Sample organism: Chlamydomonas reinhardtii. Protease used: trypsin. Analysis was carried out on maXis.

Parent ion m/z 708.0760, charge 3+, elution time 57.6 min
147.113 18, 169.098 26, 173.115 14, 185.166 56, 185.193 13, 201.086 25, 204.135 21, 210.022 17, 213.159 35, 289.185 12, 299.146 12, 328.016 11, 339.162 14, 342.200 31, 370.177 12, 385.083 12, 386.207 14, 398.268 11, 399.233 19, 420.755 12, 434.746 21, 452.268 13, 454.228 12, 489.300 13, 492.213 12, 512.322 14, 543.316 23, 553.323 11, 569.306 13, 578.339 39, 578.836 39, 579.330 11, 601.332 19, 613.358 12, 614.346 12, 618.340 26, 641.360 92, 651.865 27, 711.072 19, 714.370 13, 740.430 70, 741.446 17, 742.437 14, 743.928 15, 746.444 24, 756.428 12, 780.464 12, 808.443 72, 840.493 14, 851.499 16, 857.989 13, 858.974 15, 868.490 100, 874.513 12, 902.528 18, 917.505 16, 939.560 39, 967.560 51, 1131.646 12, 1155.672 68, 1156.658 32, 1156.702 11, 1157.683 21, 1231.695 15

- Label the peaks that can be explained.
  y1+ +K = 147.113 | y2+ +G = 204.135 | y5+ +LAT = 489.300 | y6+ +E = 618.340 | y7+ +K = 746.444 | y8+ +Q = 874.513 | y11+ +PAL = 1155.672 | y11++ = 578.339 | y14++ +VQV = 741.446 | b3+ +LRE = 399.233 | b4+ +L = 512.322 | b5+ +E = 641.360 | b6+ +V = 740.430 | b7+ +Q = 868.490 | b7++ = 434.746 | b8+ +V = 967.560 | b11-NH3+ = 1231.695 | b13-H2O++ = 743.928 | a7+ = 840.493 | a8+ = 939.560 | internal PA = 169.098 | internal LEV = 342.200 | internal QKE = 386.207 | y11++ 13C = 578.836

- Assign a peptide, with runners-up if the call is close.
  LRELEVQVPALQKELATGK (near certain)

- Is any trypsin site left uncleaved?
  Cleavage was missed after R2 and K13, for a total of 2.

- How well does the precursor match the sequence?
  Theoretical m/z = 708.0792, thus error = -4.5 ppm.